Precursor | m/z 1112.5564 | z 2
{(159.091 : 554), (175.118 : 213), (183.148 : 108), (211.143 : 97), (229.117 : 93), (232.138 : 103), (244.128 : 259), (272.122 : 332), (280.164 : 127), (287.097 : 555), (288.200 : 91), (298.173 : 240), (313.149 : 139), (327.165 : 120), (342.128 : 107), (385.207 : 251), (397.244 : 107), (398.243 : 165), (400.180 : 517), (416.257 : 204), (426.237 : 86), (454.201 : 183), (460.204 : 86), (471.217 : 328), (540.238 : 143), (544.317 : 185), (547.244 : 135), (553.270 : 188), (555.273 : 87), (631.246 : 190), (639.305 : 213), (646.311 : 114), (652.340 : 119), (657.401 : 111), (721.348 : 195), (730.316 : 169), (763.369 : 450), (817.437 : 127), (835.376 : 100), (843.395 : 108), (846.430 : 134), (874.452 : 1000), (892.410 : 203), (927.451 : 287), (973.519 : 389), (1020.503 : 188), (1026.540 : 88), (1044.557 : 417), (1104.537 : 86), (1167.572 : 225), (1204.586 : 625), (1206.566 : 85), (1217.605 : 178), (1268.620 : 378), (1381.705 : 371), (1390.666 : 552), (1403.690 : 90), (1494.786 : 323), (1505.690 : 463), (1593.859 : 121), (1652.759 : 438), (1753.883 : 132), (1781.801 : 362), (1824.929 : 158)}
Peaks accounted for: y1 = 175.118; y2 = 232.138; b2 = 287.097; b3 = 400.180; b4 = 471.217; b5 = 631.246; b6 = 730.316; y7 = 763.369; b7 = 843.395; y8 = 892.410; y9 = 1020.503; y10 = 1167.572; b10 = 1204.586; y11 = 1268.620; y12 = 1381.705; y13 = 1494.786; y14 = 1593.859; y15 = 1753.883; y16 = 1824.929
Sequence: (cam)-DNIAC(cam)VILTFKEPFGTEGR (confidence 65%); alternatively D(cam)NIAC(cam)VILTFKEPFGTEGR (confidence 10%); alternatively something else (confidence 25%)

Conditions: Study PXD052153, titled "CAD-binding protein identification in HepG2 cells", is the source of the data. Sample organism: Homo sapiens. The sample: strain: HepG2; material: cell lysate; genotype: stable expression of FLAG-tagged CAD; treatment: pull-down with bait FLAG-CAD; extract: anti-FLAG M2 affinity purification, on-bead tryptic digest. The protein sample was treated with trypsin for digestion. MS instrument: Q Exactive | fragmentation: HCD.